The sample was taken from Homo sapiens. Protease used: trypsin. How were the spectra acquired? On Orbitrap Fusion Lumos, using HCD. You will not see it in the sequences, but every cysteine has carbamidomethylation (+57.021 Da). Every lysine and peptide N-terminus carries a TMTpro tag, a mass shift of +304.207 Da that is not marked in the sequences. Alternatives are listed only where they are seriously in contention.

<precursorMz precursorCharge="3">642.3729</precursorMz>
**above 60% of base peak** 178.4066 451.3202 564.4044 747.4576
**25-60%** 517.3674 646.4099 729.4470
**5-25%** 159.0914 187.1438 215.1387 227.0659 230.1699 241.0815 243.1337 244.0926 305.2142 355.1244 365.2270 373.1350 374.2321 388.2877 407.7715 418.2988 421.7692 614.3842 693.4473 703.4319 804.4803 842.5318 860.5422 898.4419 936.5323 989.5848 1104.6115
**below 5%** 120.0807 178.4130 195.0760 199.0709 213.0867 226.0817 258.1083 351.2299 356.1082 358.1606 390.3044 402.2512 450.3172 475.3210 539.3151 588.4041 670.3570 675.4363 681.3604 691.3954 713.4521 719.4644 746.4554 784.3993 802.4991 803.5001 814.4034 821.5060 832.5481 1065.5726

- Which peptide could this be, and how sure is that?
  LVETLEDQELK
Est. probability: 99%

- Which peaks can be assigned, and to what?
  187.14 = internal-TL-CO; 215.14 = internal-TL; 243.13 = internal-LE; 244.09 = internal-DQ; 258.11 = internal-QE; 305.21 = intact tag; 355.12 = internal-EDQ-H2O; 358.16 = internal-LED; 373.14 = internal-EDQ; 390.30 = a1; 402.25 = y4-H2O++; 418.30 = b1; 451.32 = y1; 517.37 = b2; 564.40 = y2; 646.41 = b3; 675.44 = y3-H2O; 693.45 = y3; 719.46 = a4; 729.45 = b4-H2O; 747.46 = b4; 803.50 = y4-H2O; 804.48 = y4-NH3; 821.51 = y4; 832.55 = a5; 842.53 = b5-H2O; 860.54 = b5; 936.53 = y5; 989.58 = b6; 1065.57 = y6; 1104.61 = b7